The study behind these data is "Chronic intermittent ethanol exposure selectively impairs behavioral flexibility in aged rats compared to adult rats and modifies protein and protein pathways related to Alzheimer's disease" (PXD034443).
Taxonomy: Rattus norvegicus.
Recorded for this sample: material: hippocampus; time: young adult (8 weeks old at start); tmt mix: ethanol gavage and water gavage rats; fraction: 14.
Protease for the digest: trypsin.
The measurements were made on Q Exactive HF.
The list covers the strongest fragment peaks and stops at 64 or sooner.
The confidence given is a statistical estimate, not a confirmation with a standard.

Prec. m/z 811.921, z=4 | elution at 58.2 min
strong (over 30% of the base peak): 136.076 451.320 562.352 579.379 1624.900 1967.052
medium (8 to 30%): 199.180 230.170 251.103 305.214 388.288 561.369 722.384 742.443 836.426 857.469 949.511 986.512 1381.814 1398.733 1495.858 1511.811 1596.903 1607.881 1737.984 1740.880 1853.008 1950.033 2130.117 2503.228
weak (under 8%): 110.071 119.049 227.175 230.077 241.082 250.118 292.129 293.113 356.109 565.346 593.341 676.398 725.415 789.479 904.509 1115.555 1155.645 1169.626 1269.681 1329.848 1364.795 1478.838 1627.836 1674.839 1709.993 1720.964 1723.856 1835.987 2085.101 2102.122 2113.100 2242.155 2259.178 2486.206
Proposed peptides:
- LLTQHENIK[+304.2071]NEIDNYEEDYQK[+304.2071]	very strong
Modifications: a TMTpro tag on K9 and a TMTpro tag on K21 | Molecular formula: C130[13C]14H224N32[15N]4O48 | Calculated mass: 3243.6545 Da | Share of listed intensity explained: 85% | Cleavages seen: 17 of 20 | Observed mass: 3243.655 Da | Order not fixed by the main ion series: T3-H5
Peak assignments: 110.071 (imm. H), 136.076 (imm. Y), 199.180 (a2), 227.175 (b2), 230.077 (int(DN)), 292.129 (int(YQ)), 293.113 (int(YE)), 305.214 (cleaved tag), 451.320 (y1), 561.369 (y2-H2O), 562.352 (y2-NH3), 565.346 (a5), 579.379 (y2), 593.341 (b5), 676.398 (int(K[+304.2071]NE)), 722.384 (b6), 725.415 (y3-NH3), 742.443 (y3), 789.479 (int(ENIK[+304.2071])), 836.426 (b7), 857.469 (y4), 949.511 (b8), 986.512 (y5), 1115.555 (y6), 1364.795 (b9-NH3), 1381.814 (b9), 1478.838 (b10-NH3), 1495.858 (b10), 1596.903 (a11), 1607.881 (b11-NH3), 1624.900 (b11), 1709.993 (a12), 1720.964 (b12-NH3), 1737.984 (b12), 1835.987 (b13-NH3), 1853.008 (b13), 1950.033 (b14-NH3), 1967.052 (b14), 2102.122 (a15), 2113.100 (b15-NH3), 2130.117 (b15), 2259.178 (b16), 2486.206 (b18-NH3), 2503.228 (b18)